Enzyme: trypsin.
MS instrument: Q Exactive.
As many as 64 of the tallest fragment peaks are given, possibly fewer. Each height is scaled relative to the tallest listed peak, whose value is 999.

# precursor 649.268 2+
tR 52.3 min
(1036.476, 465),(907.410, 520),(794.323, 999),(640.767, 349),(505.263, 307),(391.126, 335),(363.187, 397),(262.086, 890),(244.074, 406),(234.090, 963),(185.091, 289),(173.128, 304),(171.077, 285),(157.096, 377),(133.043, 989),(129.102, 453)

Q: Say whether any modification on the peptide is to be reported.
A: Modified: yes (carbamidomethylation on C1 and carbamidomethylation on C5).

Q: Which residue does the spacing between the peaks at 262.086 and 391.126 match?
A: The gap amounts to 129.040; the matching residue is glutamate (E) at residue mass 129.043.

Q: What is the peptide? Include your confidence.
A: C(+57.02)TELC(+57.02)EAASEK, 0.90

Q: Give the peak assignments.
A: y3 at 363.187; y5 at 505.263; y7 at 794.323; y8 at 907.410; y9 at 1036.476; b2 at 262.086; b3 at 391.126; y1-H2O at 129.102; b2-H2O at 244.074; a1 at 133.043; a2 at 234.090; precursor-NH3++ at 640.767

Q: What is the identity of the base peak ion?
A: m/z 794.323 is identified as y7, representing the last 7 residues (CEAASEK), charge 1+.

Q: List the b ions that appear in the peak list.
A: b2 and b3.